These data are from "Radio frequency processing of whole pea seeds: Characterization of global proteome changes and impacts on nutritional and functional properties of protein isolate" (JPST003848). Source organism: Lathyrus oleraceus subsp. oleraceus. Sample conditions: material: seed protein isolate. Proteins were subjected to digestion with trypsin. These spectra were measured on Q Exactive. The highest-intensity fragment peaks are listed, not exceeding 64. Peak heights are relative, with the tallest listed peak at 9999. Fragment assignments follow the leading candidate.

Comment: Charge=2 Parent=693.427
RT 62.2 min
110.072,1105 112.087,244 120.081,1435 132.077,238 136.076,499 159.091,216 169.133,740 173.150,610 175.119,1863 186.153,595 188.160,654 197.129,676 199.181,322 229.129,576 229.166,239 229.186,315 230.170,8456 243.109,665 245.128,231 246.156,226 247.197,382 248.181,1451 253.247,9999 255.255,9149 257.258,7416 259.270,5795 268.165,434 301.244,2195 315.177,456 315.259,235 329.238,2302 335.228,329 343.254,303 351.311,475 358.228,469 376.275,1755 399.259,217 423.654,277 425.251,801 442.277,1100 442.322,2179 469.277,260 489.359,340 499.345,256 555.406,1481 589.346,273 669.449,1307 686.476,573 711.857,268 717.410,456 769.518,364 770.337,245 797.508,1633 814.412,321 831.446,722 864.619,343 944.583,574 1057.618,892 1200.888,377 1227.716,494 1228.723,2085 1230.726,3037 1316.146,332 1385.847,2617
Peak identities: R-NH3 immonium 112.087, F immonium 120.081, y1 175.119, y2-NH3 229.129, intact tag 230.170, y2 246.156, int. PVA 268.165, a1 301.244, b1 329.238, y4-NH3 425.251, y4 442.277, b2 442.322, int. LLNQ 469.277, b3 555.406, y5 589.346, b4 669.449, y6 717.410, a5 769.518, b5 797.508, y7-NH3 814.412, y7 831.446, b6 944.583, y9 1057.618, p 1385.847
Putative peptide: [TMT6plex]-VLLNQFPVAR
Assignment confidence: 99%
PTMs: a TMT 6/10/11-plex tag on the N-terminus; Calculated monoisotopic mass: 1384.8394 Da; Intensity explained: 38%; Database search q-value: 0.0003; Observed mass: 1384.839 Da